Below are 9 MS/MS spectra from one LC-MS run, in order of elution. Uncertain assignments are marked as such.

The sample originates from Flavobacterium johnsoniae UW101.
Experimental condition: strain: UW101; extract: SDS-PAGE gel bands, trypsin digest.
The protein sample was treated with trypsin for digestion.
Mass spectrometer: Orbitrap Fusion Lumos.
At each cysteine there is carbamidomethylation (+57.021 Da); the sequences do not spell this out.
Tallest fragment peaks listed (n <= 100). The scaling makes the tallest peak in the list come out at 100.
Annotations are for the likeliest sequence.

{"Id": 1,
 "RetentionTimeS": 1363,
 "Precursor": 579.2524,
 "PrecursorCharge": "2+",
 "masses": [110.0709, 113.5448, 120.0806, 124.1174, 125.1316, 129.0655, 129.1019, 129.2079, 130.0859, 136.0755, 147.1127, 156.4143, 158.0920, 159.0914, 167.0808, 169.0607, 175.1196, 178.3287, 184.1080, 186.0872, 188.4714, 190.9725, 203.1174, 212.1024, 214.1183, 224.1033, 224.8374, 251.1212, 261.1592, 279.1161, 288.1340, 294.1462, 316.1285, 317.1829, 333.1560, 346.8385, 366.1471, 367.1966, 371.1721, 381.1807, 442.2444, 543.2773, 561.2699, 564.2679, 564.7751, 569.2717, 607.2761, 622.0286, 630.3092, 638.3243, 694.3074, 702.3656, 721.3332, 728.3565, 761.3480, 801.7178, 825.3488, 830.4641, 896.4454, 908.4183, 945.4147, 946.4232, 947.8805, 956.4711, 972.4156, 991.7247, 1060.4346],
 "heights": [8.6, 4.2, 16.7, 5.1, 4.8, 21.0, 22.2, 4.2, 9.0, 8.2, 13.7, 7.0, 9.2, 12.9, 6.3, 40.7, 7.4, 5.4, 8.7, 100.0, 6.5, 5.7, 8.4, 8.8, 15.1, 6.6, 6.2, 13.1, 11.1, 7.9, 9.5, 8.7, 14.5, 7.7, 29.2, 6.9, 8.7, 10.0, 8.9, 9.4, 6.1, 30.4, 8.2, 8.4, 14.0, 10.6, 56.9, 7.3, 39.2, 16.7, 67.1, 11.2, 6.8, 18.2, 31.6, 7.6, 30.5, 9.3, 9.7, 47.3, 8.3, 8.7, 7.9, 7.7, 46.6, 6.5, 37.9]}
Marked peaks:
186.0872  b2
694.3074  y6
607.2761  y5
908.4183  y8-CH4SO
972.4156  y8
169.0607  b2-NH3
630.3092  y6-CH4SO
761.3480  y7-CH4SO
825.3488  y7
543.2773  y5-CH4SO
333.1560  b3
129.1019  y1-H2O
120.0806  immonium F
316.1285  b3-NH3
147.1127  y1
251.1212  internal FM-CO
381.1807  y3
158.0920  a2
130.0859  y1-NH3
294.1462  y2
366.1471  internal FMS
279.1161  internal FM
317.1829  y3-CH4SO
Call: GQFMSPESM[+15.9949]K (prob. 99%)
Theoretical neutral mass: 1156.4893 Da
Backbone bonds with an ion: 7 of 9

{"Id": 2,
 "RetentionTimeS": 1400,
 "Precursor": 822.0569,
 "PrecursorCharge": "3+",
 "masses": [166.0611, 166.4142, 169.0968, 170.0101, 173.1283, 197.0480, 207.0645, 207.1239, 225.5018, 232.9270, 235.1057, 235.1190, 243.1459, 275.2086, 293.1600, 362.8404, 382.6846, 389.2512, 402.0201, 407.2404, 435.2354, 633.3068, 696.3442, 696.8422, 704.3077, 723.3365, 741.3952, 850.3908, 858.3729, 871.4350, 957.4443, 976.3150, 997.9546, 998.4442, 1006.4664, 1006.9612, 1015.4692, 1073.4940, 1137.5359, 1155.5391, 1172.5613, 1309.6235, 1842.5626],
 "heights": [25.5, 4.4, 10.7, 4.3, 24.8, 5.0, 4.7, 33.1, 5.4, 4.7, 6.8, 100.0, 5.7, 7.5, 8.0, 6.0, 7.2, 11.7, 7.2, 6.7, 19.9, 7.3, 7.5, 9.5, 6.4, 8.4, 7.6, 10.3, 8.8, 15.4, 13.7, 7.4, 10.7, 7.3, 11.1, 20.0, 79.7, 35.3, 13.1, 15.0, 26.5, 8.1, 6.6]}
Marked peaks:
235.1190  internal PH
1015.4692  y18^2+
1073.4940  y9
207.1239  internal PH-CO
1172.5613  y10
173.1283  a2
1006.9612  y18-NH3^2+
435.2354  b4
871.4350  y7
1155.5391  b11
1137.5359  b11-H2O
389.2512  y3
1006.4664  y18-H2O^2+
169.0968  internal PA
696.8422  b13^2+ iso1
1309.6235  y11
293.1600  b6-H2O^2+
275.2086  y2
696.3442  b13^2+
235.1057  internal AY
407.2404  a4
243.1459  internal NK
Call: SLPHPAYSSNTHVSDMSTYNKK (prob. 90%)
Theoretical neutral mass: 2463.1489 Da
Backbone bonds with an ion: 7 of 21

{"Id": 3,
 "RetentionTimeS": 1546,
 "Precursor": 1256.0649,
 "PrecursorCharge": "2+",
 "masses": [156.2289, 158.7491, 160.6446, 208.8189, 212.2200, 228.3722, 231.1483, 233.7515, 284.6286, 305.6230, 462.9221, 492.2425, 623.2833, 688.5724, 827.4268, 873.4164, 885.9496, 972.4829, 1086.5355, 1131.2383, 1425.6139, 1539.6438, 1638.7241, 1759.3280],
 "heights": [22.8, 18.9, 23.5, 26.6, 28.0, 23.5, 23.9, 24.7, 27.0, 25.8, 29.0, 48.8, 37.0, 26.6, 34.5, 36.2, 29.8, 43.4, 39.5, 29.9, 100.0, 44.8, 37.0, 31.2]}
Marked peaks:
1425.6139  y14
492.2425  y6
1539.6438  y15
972.4829  b9
1086.5355  b10
1638.7241  y16
623.2833  y7
873.4164  b8
Call: MKEDGQAIVNPGYENNQMSGGSGK (prob. 60%); alternatively something else (prob. 40%)

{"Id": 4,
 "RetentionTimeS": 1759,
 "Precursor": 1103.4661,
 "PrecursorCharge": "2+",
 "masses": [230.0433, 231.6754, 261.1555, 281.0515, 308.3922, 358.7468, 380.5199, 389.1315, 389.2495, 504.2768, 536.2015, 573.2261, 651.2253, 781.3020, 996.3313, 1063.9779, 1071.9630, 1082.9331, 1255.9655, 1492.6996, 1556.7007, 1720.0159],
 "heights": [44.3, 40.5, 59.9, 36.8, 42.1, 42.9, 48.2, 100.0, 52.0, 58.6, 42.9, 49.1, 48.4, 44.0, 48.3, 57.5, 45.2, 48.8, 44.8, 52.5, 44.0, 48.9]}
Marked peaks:
389.1315  b4
261.1555  y2
504.2768  y4
389.2495  y3
651.2253  b6
536.2015  b5
Call: TGDDFDYDDNGNM[+15.9949]ILDKNK (prob. 90%)
Theoretical neutral mass: 2204.9168 Da
Backbone bonds with an ion: 6 of 18

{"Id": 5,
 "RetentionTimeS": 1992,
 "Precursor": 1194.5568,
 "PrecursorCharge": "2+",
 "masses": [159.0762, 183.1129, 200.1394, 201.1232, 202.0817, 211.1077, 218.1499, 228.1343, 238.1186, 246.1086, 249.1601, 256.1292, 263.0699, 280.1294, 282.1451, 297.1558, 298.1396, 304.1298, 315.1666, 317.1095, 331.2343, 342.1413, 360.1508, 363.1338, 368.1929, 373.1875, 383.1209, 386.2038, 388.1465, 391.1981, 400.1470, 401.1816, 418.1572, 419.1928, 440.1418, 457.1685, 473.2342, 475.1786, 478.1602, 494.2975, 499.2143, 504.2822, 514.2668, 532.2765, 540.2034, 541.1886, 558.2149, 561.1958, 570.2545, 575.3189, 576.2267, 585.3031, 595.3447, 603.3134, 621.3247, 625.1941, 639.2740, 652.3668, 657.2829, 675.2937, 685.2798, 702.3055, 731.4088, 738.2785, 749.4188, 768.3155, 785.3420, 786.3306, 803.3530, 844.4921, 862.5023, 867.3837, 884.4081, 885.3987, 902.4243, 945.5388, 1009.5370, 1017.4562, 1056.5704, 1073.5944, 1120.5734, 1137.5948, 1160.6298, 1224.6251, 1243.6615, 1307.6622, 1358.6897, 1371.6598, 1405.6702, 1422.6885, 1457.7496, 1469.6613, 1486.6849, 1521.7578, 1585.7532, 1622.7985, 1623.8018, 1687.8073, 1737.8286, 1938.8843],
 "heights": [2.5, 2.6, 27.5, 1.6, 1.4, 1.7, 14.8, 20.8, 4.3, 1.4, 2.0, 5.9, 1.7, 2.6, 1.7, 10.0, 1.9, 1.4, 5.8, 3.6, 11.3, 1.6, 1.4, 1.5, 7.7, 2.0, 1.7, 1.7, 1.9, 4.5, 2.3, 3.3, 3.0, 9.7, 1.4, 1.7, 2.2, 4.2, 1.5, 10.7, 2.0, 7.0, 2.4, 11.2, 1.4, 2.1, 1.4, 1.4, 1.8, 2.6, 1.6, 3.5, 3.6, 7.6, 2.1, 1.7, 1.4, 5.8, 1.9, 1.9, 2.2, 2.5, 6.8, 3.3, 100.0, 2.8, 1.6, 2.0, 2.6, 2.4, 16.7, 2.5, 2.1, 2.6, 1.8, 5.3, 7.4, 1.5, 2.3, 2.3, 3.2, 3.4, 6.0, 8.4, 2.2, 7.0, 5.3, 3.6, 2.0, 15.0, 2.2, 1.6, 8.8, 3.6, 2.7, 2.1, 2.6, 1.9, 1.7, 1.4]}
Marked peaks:
749.4188  y7
200.1394  a2
228.1343  b2
862.5023  y8
1422.6885  y13-CH4SO
218.1499  y2
331.2343  y3
532.2765  internal PGTYI
494.2975  y4
297.1558  b3-H2O
419.1928  internal PGTY
1486.6849  y13
1224.6251  y11
368.1929  b4-H2O
603.3134  internal PGTYIA
1009.5370  y9
1307.6622  y12-CH4SO
731.4088  y7-H2O
1160.6298  y11-CH4SO
256.1292  internal PGT
315.1666  b3
652.3668  y6
945.5388  y9-CH4SO
238.1186  internal PGT-H2O
317.1095  internal SND
1521.7578  y14-CH4SO
1371.6598  y12
595.3447  y5
1137.5948  y10
1120.5734  y10-NH3
418.1572  internal SNDT
1585.7532  y14
803.3530  b8
885.3987  b9-NH3
159.0762  internal SA
702.3055  b7
844.4921  y8-H2O
1073.5944  y10-CH4SO
685.2798  b7-NH3
473.2342  b5
884.4081  b9-H2O
786.3306  b8-NH3
388.1465  internal ASND
298.1396  b3-NH3
570.2545  b6-NH3
902.4243  b9
386.2038  b4
211.1077  b2-NH3
1737.8286  y16-CH4SO
263.0699  internal DM[+15.9949]
201.1232  y2-NH3
785.3420  b8-H2O
1469.6613  y13-NH3
478.1602  internal DM[+15.9949]SQ
363.1338  internal M[+15.9949]SQ
1017.4562  b10
246.1086  internal SAS
360.1508  internal SASN
202.0817  internal SN
Call: NISASNDTVDM[+15.9949]SQM[+15.9949]LPGTYIAK (prob. 99%)
Theoretical neutral mass: 2387.0985 Da
Backbone bonds with an ion: 18 of 21

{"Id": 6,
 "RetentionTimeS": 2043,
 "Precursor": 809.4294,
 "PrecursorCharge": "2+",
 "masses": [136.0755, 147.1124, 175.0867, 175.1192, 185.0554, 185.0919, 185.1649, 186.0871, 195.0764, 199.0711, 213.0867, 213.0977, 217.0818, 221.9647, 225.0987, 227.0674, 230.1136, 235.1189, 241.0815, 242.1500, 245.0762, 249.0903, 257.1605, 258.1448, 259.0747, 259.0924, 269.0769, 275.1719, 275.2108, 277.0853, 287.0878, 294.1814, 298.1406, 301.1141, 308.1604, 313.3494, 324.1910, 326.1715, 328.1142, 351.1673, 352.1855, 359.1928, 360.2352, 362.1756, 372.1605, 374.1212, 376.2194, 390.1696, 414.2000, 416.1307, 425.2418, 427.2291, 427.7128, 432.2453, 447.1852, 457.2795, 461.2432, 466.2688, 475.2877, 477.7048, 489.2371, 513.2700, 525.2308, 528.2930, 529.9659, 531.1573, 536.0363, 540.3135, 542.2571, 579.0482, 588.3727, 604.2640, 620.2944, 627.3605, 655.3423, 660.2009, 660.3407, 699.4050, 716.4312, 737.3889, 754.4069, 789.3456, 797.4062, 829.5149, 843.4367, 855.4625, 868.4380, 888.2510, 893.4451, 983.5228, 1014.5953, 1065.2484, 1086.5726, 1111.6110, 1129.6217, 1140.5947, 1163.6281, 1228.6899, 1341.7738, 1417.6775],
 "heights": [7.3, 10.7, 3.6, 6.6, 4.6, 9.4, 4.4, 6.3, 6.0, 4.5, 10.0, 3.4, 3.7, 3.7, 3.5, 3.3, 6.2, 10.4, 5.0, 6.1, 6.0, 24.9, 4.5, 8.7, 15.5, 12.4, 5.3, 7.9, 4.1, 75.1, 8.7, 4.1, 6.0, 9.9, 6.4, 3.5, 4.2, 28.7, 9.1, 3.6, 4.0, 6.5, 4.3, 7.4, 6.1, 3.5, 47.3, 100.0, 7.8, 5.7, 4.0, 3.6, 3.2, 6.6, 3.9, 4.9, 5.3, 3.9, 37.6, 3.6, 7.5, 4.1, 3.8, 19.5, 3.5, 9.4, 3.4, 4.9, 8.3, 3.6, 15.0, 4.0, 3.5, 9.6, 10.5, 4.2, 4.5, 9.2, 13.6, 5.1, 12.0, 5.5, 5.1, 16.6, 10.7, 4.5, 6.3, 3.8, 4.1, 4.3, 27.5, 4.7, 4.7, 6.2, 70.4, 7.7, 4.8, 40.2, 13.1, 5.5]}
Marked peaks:
390.1696  b3
277.0853  b2
1129.6217  y10
376.2194  y3
1228.6899  y11
475.2877  y4
326.1715  b3-CH4SO
1014.5953  y9
249.0903  a2
829.5149  y7
259.0747  b2-H2O
588.3727  y5
716.4312  y6
1341.7738  y12
147.1124  y1
213.0867  b2-CH4SO
301.1141  internal DGQ
699.4050  y6-NH3
258.1448  y2-NH3
275.1719  y2
414.2000  internal DGQI
489.2371  b4
362.1756  a3
359.1928  y3-NH3
186.0871  internal GQ
230.1136  internal TQ
1111.6110  y10-H2O
372.1605  b3-H2O
242.1500  internal QI
789.3456  b7
461.2432  a4
457.2795  y4-H2O
257.1605  y2-H2O
425.2418  b4-CH4SO
604.2640  b5
427.2291  internal GQIQ
Call: M[+15.9949]ELVDGQIQIVTQK (prob. 99%)
Theoretical neutral mass: 1616.8444 Da
Backbone bonds with an ion: 11 of 13

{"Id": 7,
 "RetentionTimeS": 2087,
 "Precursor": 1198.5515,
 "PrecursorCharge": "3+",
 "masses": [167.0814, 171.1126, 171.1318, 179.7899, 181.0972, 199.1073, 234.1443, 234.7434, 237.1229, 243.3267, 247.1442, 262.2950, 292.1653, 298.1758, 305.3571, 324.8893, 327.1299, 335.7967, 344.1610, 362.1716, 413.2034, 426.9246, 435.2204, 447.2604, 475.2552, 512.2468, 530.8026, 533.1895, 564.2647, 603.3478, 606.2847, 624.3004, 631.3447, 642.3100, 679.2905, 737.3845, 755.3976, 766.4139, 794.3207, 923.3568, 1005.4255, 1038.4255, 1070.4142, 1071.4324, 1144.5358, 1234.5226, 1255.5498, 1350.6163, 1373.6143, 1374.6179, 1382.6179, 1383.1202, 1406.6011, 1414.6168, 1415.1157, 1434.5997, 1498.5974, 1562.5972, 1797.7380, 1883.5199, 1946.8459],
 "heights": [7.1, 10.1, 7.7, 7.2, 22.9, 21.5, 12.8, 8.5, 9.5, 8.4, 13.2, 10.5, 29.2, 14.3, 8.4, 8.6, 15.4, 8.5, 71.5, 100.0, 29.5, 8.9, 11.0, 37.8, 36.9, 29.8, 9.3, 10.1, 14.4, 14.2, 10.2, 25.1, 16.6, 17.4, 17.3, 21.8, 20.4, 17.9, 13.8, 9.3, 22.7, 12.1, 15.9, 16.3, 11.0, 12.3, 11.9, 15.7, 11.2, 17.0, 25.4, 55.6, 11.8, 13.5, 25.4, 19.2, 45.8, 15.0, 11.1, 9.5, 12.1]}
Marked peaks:
1383.1202  y26-CH4SO^2+ iso1
1498.5974  y13-CH4SO
292.1653  b2
1382.6179  y26-CH4SO^2+
1415.1157  y26^2+ iso1
766.4139  b6
679.2905  y6
1562.5972  y13
564.2647  y5
794.3207  y7
1414.6168  y26^2+
234.1443  y2
435.2204  y4
237.1229  b4-NH3^2+
923.3568  y8
Call: YKPTYLPSIDASALPDGNKPM[+15.9949]TM[+15.9949]FEDDENSSK (prob. 90%)
Theoretical neutral mass: 3592.6225 Da
Backbone bonds with an ion: 9 of 31

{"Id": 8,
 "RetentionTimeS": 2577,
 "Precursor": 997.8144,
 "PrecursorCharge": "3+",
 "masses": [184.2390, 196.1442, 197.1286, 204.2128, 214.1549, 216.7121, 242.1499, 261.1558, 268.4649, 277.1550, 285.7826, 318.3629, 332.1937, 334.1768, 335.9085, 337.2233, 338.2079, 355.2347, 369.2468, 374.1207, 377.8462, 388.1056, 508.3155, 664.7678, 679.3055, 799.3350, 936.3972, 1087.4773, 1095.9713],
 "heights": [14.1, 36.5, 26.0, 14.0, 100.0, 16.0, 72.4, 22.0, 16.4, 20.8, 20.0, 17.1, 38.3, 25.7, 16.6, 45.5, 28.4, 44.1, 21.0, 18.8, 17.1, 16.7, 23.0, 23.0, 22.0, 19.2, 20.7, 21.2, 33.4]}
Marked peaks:
214.1549  a2
242.1499  b2
337.2233  b3-H2O
355.2347  b3
332.1937  y3
1095.9713  y20^2+
338.2079  b3-NH3
334.1768  internal IGY
508.3155  b5-NH3
679.3055  y6
261.1558  y2
1087.4773  y20-NH3^2+
277.1550  internal YI
Call: QILIGYIPGATNGWDHNYDALTMDANK (prob. 60%); alternatively something else (prob. 40%)

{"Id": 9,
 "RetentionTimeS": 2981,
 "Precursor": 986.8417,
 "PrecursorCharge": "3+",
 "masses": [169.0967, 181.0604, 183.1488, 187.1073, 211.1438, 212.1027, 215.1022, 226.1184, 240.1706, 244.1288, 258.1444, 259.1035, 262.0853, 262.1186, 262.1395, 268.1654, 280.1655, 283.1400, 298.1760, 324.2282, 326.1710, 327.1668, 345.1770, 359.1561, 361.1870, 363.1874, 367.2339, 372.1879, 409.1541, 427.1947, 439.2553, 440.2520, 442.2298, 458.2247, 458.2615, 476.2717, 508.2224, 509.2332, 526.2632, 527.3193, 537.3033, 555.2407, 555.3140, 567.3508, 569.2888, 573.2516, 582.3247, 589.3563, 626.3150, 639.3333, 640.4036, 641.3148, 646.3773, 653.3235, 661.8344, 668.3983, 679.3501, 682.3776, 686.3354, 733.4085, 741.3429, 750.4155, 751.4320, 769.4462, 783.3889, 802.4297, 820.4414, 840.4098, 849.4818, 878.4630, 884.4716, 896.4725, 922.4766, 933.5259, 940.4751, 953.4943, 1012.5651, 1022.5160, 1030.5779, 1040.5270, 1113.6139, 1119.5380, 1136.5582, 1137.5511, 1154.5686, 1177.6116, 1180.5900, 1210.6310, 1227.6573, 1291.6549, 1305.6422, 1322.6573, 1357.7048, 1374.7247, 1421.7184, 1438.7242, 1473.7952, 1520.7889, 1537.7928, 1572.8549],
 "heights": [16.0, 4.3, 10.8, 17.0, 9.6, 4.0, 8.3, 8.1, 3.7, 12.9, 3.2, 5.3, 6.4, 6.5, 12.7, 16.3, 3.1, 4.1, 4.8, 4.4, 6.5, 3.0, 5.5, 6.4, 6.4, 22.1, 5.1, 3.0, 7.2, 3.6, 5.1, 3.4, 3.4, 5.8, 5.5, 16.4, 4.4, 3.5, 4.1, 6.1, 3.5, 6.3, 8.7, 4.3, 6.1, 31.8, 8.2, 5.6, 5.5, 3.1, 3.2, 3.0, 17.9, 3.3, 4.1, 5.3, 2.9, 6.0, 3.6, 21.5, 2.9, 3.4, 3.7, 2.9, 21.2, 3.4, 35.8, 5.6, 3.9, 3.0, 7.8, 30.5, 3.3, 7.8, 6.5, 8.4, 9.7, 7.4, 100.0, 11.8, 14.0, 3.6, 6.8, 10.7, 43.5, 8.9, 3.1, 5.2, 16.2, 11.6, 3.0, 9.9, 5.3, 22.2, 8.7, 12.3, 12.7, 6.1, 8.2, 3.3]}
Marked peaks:
1030.5779  y10
1154.5686  b11
820.4414  y8
573.2516  b5
896.4725  b8
1374.7247  y13-CH4SO
363.1874  y3
733.4085  y7
783.3889  b7
646.3773  y6
187.1073  a2
476.2717  y4
268.1654  internal PAV
1227.6573  y12-CH4SO
169.0967  internal PA
1113.6139  y11-CH4SO
244.1288  y2-H2O
262.1395  y2
1473.7952  y14-CH4SO
1438.7242  y13
1040.5270  b10
1291.6549  y12
183.1488  internal PL-CO
1137.5511  b11-NH3
1322.6573  b13
1012.5651  y10-H2O
211.1438  internal PL
1177.6116  y11
555.3140  internal PLSSGL
1421.7184  b14
953.4943  b9
215.1022  b2
582.3247  internal PLLGSN
1537.7928  y14
933.5259  y9
1022.5160  b10-H2O
409.1541  internal FNM[+15.9949]
1136.5582  b11-H2O
262.1186  internal FN
326.1710  internal DPL
262.0853  internal NM[+15.9949]
359.1561  internal DKD
361.1870  internal VFN
555.2407  b5-H2O
1520.7889  b15
458.2247  b4
589.3563  y5
626.3150  b12^2+
345.1770  y3-H2O
458.2615  y4-H2O
259.1035  internal GSN
367.2339  internal PAVV
439.2553  internal DPLL
298.1760  internal PLS
324.2282  internal PLL
508.2224  internal VFNM[+15.9949]
661.8344  b13^2+
283.1400  internal NPA
212.1027  internal NP
442.2298  internal PLSSG
802.4297  y8-H2O
1572.8549  y15-CH4SO
653.3235  b13-NH3^2+
258.1444  internal LGS
280.1655  internal PLS-H2O
372.1879  internal LGSN
1305.6422  b13-NH3
878.4630  b8-H2O
Call: DVDKDPLLGSNPAVVFNM[+15.9949]PLSSGLLTDK (prob. 99%)
Theoretical neutral mass: 2957.5056 Da
Backbone bonds with an ion: 23 of 27